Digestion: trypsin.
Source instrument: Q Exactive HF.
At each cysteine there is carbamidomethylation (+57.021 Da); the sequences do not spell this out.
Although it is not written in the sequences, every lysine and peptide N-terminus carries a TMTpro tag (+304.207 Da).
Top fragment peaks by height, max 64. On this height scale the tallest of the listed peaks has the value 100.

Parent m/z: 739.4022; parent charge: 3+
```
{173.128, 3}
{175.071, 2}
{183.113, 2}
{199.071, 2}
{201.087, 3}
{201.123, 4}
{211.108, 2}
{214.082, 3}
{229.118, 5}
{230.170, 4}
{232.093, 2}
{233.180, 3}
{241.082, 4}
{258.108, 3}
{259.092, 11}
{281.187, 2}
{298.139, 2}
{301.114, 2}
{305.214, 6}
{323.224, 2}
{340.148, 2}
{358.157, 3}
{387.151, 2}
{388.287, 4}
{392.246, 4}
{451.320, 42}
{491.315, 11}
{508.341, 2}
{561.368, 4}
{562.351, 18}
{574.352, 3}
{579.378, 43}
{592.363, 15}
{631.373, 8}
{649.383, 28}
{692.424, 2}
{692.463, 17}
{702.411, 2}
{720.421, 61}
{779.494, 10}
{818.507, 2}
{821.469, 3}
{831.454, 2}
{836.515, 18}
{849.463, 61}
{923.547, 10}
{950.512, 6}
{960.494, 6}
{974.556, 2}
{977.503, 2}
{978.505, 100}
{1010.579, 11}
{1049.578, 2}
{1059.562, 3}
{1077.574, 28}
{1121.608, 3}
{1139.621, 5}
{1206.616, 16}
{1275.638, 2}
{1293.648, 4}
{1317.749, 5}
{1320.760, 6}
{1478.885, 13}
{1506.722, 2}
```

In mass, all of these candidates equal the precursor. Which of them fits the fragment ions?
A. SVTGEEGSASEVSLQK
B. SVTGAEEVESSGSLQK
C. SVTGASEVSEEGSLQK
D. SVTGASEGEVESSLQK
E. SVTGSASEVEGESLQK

Selected: B, SVTGAEEVESSGSLQK.

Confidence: very strong
Peak annotations:
173.128 int. VT-CO
175.071 int. SS
183.113 int. VT-H2O
201.087 int. AE
201.123 int. VT
211.108 int. EV-H2O
214.082 int. SSG-H2O
229.118 int. EV
232.093 int. SSG
241.082 int. EE-H2O
258.108 int. GAE
259.092 int. EE
305.214 cleaved tag
387.151 int. GAEE
392.246 b1+
451.320 y1+
491.315 b2+
561.368 y2-H2O+
562.351 y2-NH3+
574.352 b3-H2O+
579.378 y2+
592.363 b3+
631.373 b4-H2O+
649.383 b4+
692.424 a5+
692.463 y3+
702.411 b5-H2O+
720.421 b5+
779.494 y4+
818.507 y5-H2O+
821.469 a6+
831.454 b6-H2O+
836.515 y5+
849.463 b6+
923.547 y6+
950.512 a7+
960.494 b7-H2O+
978.505 b7+
1010.579 y7+
1049.578 a8+
1059.562 b8-H2O+
1077.574 b8+
1121.608 y8-H2O+
1139.621 y8+
1206.616 b9+
1275.638 b10-H2O+
1293.648 b10+
1506.722 b13-H2O+